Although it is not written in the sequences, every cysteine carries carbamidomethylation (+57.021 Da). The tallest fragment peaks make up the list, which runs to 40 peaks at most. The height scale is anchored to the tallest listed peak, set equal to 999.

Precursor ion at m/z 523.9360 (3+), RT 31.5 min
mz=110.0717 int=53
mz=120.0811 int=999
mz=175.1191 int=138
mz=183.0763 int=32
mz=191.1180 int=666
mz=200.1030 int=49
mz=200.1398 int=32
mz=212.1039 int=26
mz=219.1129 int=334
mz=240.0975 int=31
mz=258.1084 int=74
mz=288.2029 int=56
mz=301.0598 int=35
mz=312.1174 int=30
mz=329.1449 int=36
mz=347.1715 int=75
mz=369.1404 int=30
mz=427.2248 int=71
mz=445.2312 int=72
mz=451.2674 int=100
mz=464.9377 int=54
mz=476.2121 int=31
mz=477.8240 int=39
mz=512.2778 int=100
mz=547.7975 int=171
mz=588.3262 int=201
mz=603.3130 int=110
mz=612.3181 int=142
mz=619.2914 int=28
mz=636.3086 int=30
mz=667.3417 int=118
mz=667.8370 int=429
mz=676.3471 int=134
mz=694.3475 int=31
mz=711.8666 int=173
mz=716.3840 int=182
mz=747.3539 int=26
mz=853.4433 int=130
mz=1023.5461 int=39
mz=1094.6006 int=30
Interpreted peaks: H immonium (110.0717), F immonium (120.0811), y1 (175.1191), a2 (191.1180), int AQ (200.1030), b2 (219.1129), int QE-H2O (240.0975), int QE (258.1084), y2 (288.2029), int AQE (329.1449), b3 (347.1715), y6++ (427.2248), y3 (451.2674), b4 (476.2121), y8++ (512.2778), y9++ (547.7975), y4 (588.3262), y10-H2O++ (603.3130), y10++ (612.3181), y11-H2O++ (667.3417), y11-NH3++ (667.8370), y11++ (676.3471), y12++ (711.8666), y5 (716.3840), y6 (853.4433), y8 (1023.5461)
Candidates, best first:
* FAQEAGLHQHYIR (confidence 99%)
Mods: none; Formula: C71H104N22O19; Theoretical neutral mass: 1568.7848 Da; Mass error: +0.9 ppm; Cleavages seen: 11 of 12; Protein: Zinc finger protein 576 (ZNF576, Q9H609); Taxon: Homo sapiens; Precursor neutral mass: 1568.786 Da; Order not fixed by the main ion series: G6-L7

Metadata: The material is from Homo sapiens. Note that fragmentation was by HCD.